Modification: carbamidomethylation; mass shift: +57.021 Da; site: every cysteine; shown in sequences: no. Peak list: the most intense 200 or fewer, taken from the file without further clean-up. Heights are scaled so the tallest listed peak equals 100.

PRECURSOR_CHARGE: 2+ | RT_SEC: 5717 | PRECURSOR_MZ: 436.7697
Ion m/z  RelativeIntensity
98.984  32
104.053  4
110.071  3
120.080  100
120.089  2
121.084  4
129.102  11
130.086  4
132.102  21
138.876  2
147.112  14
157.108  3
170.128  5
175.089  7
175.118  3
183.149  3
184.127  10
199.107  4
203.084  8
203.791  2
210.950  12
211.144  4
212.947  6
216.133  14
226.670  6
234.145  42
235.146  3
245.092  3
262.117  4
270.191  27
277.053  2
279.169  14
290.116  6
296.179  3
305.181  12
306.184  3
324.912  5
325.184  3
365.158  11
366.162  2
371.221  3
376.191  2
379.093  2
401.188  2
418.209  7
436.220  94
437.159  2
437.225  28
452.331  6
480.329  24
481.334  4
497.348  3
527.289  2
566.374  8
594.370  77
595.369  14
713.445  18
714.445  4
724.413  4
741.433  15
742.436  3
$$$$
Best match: RLPLNFL
Confidence: high, 85%
Chemical formula: C42H69N11O9
Precursor error: -3.6 ppm
Explained intensity: 49%
Bond coverage: 4 of 6
Cleavage: one end was not made by the enzyme
Residues whose order the peaks leave open: R1-L2, P3-L4
Annotation: imm(F) = 120.08; imm(F) M+1 = 121.08; y1 = 132.10; int LP-CO = 183.15; int LP = 211.14; int NF = 262.12; b2 = 270.19; y2 = 279.17; int PLN = 325.18; b6²⁺ = 371.22; y3-NH3 = 376.19; a4 = 452.33; b4 = 480.33; b4 M+1 = 481.33; a5 = 566.37; b5 = 594.37; b5 M+1 = 595.37; a6 = 713.45; a6 M+1 = 714.45; b6-NH3 = 724.41; b6 = 741.43; b6 M+1 = 742.44

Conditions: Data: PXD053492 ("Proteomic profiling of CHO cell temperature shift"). Organism: Cricetulus griseus. Conditions of this sample: strain: CHO-K1 (monoclonal antibody producing); material: cells; medium: SFM-II; treatment: 37 °C (no shift). The peptides come from proteins digested with trypsin. Note that the data were acquired on Orbitrap Eclipse with HCD fragmentation.